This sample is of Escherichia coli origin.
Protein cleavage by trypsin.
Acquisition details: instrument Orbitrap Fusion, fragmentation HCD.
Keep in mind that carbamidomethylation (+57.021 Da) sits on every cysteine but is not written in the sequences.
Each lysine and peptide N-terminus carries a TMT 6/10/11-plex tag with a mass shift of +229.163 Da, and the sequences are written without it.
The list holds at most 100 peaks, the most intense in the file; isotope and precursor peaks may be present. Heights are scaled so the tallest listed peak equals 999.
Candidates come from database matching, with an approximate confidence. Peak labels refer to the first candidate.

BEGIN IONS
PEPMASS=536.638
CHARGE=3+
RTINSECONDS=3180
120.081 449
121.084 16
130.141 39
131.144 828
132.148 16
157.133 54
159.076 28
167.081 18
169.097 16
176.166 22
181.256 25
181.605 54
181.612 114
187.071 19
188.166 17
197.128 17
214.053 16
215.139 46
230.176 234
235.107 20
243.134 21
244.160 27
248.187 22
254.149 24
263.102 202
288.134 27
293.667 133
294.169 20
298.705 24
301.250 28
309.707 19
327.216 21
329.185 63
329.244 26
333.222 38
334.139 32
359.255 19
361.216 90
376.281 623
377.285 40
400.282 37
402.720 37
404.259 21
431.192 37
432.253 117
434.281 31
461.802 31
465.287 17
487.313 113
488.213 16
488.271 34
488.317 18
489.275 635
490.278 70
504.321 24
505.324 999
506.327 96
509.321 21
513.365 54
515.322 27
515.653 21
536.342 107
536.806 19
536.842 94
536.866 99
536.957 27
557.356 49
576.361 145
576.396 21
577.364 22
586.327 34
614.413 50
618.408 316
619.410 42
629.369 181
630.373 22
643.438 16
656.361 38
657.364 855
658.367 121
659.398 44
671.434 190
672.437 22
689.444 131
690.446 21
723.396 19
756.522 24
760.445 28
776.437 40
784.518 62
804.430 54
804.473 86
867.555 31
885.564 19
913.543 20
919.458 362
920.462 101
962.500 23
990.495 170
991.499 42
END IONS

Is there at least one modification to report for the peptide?
No.

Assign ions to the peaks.
y(1) (376.281), y(2) (505.324), y(3) (618.408), y(3)++ (309.707), y(4) (689.444), y(5) (804.473), b(1) (361.216), b(2) (432.253), b(3) (489.275), b(4) (586.327), b(5) (657.364), b(6) (804.430), b(7) (919.458), b(8) (990.495), y(1)-NH3 (359.255), y(2)-H2O (487.313), y(2)-H2O++ (244.160), y(4)-H2O (671.434), a(1) (333.222), a(2) (404.259), a(5) (629.369), a(6) (776.437), a(8) (962.500), DA-CO internal (159.076), PA internal (169.097), DA internal (187.071), LE-CO internal (215.139), FD-CO internal (235.107), LE internal (243.134), FD internal (263.102), imm. F (120.081), tag reporter (130.141), tag reporter (131.144), imm. F M+1 (121.084), tag reporter M+1 (132.148), y(1) M+1 (377.285), y(2)-H2O M+1 (488.317), b(3) M+1 (490.278), y(2) M+1 (506.327), y(3) M+1 (619.410), a(5) M+1 (630.373), b(5) M+1 (658.367), y(4)-H2O M+1 (672.437), y(4) M+1 (690.446), b(7) M+1 (920.462), b(8) M+1 (991.499)

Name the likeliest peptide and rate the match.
{"MAGPAFDALEK": "secure"}

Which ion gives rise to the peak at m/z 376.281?
Assignment for m/z 376.281: y(1), i.e. the last residue (K), charge 1+.